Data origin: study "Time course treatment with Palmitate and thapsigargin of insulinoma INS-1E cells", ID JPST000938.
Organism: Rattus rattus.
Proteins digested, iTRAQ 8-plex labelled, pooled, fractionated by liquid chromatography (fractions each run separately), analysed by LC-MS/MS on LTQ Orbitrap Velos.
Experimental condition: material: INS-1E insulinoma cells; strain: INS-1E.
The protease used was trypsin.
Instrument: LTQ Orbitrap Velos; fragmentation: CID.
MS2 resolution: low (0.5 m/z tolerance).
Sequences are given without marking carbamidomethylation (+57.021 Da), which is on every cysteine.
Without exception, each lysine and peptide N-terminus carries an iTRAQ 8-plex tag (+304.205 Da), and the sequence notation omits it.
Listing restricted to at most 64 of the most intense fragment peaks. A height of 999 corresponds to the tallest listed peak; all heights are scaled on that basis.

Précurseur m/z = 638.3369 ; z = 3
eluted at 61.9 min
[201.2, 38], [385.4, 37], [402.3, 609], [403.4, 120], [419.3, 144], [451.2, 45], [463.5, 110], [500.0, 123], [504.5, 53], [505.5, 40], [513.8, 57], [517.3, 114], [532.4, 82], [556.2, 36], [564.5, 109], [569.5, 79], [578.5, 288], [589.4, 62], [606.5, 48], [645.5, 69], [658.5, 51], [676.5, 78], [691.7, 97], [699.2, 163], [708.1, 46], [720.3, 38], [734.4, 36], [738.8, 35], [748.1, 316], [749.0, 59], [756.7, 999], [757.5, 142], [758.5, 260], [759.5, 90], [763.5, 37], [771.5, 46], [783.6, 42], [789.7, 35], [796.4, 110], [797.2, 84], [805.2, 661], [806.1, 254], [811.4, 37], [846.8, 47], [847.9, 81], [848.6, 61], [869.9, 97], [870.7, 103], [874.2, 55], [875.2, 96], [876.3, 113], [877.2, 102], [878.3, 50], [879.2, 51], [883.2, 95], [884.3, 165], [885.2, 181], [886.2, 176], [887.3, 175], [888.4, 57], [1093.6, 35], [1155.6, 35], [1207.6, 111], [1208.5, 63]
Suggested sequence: NLGSINTELQDVQR with a sodium ion in place of a proton (+21.982 Da) (unlocalised)
ID confidence: strong, 90%
Peak identities: 402.3 -> y(3); 517.3 -> y(4); 645.5 -> y(5); 758.5 -> y(6); 691.7 -> y(12)++; 748.1 -> y(13)++; 419.3 -> b(1); 532.4 -> b(2); 589.4 -> b(3); 676.5 -> b(4); 789.7 -> b(5); 1155.6 -> b(8); 578.5 -> b(8)++; 699.2 -> b(10)++; 756.7 -> b(11)++; 869.9 -> b(13)++; 385.4 -> y(3)-NH3; 658.5 -> b(4)-H2O; 771.5 -> b(5)-H2O; 569.5 -> b(8)-H2O++; 504.5 -> a(2); 403.4 -> y(3) isotope; 759.5 -> y(6) isotope